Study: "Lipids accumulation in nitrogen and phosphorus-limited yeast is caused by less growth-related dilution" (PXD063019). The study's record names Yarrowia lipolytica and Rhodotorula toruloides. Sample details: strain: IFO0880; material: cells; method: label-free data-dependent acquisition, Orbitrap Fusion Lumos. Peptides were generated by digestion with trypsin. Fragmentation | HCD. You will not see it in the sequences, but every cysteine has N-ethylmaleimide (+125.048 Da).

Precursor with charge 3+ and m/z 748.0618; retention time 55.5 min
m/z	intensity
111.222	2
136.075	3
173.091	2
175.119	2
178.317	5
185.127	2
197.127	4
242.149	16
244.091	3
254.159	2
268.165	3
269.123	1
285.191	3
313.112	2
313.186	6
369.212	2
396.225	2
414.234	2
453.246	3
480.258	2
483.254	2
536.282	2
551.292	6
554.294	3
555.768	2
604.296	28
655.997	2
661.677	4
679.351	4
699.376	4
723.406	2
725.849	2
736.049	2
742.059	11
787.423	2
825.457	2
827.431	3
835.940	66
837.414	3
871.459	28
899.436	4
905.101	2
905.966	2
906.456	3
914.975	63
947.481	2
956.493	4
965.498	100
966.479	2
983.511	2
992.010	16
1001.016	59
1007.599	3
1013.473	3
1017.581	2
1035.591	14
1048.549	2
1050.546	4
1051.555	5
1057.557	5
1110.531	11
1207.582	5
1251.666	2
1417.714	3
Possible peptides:
1. GALATSAPRPLPPNGYQAFASR 99%
Elemental formula: C100H156N30O29
Calculated monoisotopic mass: 2241.1654 Da
Error: -0.8 ppm
Share of listed intensity explained: 89%
Bonds covered: 15 of 21
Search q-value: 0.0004
Protein: Uncharacterized protein (FGENESH: predicted gene_2.683, A0A0K3C9V5)
Position in protein: 33-54
Organism: Rhodotorula toruloides
Neutral mass: 2241.164 Da
Peak assignments:
* 965.498 = y18++
* 835.940 = y15++
* 914.975 = y17++
* 1001.016 = y19++
* 604.296 = y11++
* 871.459 = y16++
* 992.010 = y19-H2O++
* 242.149 = b3+
* 1035.591 = b11+
* 1110.531 = y10+
* 742.059 = prec-H2O+++
* 313.186 = b4+
* 551.292 = y5+
* 1207.582 = y11+
* 1057.557 = y20++
* 679.351 = y6+
* 956.493 = y18-H2O++
* 899.436 = y8+
* 827.431 = y15-NH3++
* 906.456 = y17-NH3++
* 285.191 = a4+
* 1007.599 = a11+
* 1013.473 = y9+
* 1417.714 = y13+
* 554.294 = b7-H2O+
* 136.075 = Imm-Y
* 453.246 = b10-NH3++
* 480.258 = y4+
* 1048.549 = y20-H2O++
* 483.254 = b6-H2O+
* 175.119 = y1+
* 414.234 = b5+
* 905.966 = y17-H2O++
* 396.225 = b5-H2O+
* 555.768 = y10++
* 185.127 = int(AL)
* 1017.581 = b11-H2O+
* 173.091 = int(AT)
* 825.457 = b9+
* 254.159 = int(PR)
* 269.123 = int(PNG)